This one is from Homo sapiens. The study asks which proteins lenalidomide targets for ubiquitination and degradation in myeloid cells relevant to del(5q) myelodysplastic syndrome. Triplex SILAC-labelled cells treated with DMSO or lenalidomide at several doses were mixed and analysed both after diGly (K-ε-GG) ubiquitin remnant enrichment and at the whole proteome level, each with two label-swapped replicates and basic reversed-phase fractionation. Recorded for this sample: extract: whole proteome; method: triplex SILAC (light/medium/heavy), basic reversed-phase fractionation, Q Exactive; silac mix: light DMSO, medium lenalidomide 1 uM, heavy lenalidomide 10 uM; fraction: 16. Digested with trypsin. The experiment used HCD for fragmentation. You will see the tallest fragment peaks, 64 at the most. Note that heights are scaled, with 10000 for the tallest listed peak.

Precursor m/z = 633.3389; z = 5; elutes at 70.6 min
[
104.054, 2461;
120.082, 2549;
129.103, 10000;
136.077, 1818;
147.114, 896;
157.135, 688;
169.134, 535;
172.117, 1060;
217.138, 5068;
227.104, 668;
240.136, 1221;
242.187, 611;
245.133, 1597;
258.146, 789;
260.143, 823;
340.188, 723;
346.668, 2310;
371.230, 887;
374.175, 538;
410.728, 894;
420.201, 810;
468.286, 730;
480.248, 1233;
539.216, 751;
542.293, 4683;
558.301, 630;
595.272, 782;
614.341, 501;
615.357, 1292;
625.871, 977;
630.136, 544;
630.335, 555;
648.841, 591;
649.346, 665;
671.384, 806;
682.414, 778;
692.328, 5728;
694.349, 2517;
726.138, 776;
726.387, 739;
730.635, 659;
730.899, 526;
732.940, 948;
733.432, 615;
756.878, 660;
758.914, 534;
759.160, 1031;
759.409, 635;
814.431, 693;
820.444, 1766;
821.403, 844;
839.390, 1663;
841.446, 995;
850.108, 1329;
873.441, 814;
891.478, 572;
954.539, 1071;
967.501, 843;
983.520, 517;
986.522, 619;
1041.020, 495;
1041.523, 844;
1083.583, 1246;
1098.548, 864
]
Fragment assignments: y1 147.11, y4 480.25, y5 595.27, y6 692.33, y6²⁺ 346.67, y7 839.39, y7²⁺ 420.20, y8 967.50, y9 1098.55, y11²⁺ 648.84, y13²⁺ 756.88, y14²⁺ 821.40, y18²⁺ 1041.02, y18³⁺ 694.35, y22³⁺ 850.11, b2 245.13, b3 374.18, b5 615.36, b7 841.45, b8 954.54, y1-H2O 129.10, y2-H2O 258.15, a2 217.14, PE internal 227.10, KL internal 242.19, MK internal 260.14, LPE internal 340.19, LEK internal 371.23, EKLP internal 468.29, imm M 104.05, imm F 120.08, y11²⁺ iso1 649.35, y18²⁺ iso1 1041.52
Shortlist: {"MLEKLPELKPVDKESEVVMKFPDGFEK": "high, 99%"}
Elemental formula: C144H232N32O43S2; Precursor mass error: +6.0 ppm; Taxon: Homo sapiens; Neutral mass: 3161.658 Da; Residues whose order the peaks leave open: M1-L2, K4-L5, P6-E7, P10-K13, S15-E16, G24-E26